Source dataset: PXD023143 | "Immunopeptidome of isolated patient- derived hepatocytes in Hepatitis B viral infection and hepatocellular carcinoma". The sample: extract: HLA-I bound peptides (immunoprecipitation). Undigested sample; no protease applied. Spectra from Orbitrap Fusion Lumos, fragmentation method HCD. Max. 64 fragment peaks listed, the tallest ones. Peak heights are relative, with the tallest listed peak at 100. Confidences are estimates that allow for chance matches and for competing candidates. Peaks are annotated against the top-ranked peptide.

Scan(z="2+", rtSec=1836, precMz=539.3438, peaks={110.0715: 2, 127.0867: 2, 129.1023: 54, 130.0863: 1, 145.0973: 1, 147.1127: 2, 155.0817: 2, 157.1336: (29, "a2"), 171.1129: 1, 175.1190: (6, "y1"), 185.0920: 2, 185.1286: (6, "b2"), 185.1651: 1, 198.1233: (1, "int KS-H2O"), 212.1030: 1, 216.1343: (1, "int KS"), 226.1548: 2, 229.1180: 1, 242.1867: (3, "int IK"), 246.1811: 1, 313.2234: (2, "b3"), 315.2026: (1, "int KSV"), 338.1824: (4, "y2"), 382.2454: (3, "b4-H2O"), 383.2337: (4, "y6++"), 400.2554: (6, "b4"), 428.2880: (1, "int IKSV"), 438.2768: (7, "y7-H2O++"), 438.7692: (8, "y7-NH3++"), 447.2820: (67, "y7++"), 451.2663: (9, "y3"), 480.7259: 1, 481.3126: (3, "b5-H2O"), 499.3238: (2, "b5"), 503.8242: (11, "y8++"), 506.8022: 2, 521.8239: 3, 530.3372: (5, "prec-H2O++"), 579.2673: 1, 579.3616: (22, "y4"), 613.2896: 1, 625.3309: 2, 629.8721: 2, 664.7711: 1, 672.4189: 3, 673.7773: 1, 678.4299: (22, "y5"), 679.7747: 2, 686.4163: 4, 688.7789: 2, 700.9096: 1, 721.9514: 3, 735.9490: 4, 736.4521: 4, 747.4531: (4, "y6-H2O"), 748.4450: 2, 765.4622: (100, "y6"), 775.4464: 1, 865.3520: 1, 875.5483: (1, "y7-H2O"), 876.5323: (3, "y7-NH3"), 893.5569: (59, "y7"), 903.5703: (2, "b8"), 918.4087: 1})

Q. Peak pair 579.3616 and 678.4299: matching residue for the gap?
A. For a gap of 99.0683, the match is valine (V), with residue mass 99.0684.

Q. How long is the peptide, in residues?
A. A total of 9 residues.

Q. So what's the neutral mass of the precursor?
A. Evaluating 2 × (m/z − 1.00728) gives 1076.673 Da.

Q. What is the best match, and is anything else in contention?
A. AIKSVKIYR (confidence 0.99)

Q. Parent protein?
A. Coatomer subunit beta (COPB1, P53618), residues 448 to 456.

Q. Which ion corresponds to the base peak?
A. m/z: 765.4622 | Ion: y6 | Description: the last 6 residues (SVKIYR), charge 1+